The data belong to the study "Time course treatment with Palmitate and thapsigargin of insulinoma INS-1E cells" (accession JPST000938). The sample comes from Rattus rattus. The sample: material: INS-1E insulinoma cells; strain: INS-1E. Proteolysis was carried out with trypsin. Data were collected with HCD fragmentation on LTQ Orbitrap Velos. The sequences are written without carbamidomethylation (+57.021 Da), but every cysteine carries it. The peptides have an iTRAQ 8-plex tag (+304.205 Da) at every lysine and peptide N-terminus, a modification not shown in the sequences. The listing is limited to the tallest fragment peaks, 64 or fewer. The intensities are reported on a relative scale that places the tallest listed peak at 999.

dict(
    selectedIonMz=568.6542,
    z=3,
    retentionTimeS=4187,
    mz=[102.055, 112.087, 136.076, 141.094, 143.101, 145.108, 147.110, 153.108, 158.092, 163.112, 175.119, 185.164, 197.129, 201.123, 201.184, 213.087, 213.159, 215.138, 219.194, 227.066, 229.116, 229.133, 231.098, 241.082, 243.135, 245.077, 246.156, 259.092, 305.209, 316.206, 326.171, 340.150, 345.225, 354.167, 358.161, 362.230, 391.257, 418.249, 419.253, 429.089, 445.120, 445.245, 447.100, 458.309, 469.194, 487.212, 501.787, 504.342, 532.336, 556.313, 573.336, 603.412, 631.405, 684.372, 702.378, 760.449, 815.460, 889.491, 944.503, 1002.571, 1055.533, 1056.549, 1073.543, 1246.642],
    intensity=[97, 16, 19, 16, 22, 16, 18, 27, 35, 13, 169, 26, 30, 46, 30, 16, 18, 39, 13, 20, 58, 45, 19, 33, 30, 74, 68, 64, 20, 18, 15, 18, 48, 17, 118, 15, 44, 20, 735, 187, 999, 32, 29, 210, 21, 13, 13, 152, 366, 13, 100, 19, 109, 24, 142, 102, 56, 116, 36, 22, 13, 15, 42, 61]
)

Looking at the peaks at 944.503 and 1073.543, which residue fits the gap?
The difference is 129.040, which corresponds to glutamate (E), residue mass 129.043.

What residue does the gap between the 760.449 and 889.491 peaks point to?
Difference 129.042, in line with glutamate (E) (residue mass 129.043).

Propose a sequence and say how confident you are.
NIVEEIEDLVAR
Probability: 0.99

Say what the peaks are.
E immonium = 102.06 | R-NH3 immonium = 112.09 | y1-NH3 = 158.09 | y1 = 175.12 | internal-IV-CO = 185.16 | internal-VE-CO = 201.12 | internal-IV = 213.16 | internal-EI-CO = 215.14 | internal-ED-H2O = 227.07 | internal-VE = 229.12 | y2-NH3 = 229.13 | internal-EE-CO = 231.10 | internal-EE-H2O = 241.08 | internal-EI = 243.14 | internal-ED = 245.08 | y2 = 246.16 | internal-EE = 259.09 | tag ion = 305.21 | internal-VEE-H2O = 340.15 | y3 = 345.23 | internal-VEE = 358.16 | a1 = 391.26 | b1 = 419.25 | y4 = 458.31 | a2 = 504.34 | b2 = 532.34 | y5-NH3 = 556.31 | y5 = 573.34 | a3 = 603.41 | b3 = 631.41 | y6-H2O = 684.37 | y6 = 702.38 | b4 = 760.45 | y7 = 815.46 | b5 = 889.49 | y8 = 944.50 | b6 = 1002.57 | y9-H2O = 1055.53 | y9-H2O M+1 = 1056.55 | y9 = 1073.54 | b8 = 1246.64

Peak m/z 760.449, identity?
Ion b4 is the peak at m/z 760.449: the first 4 residues (NIVE), charge 1+.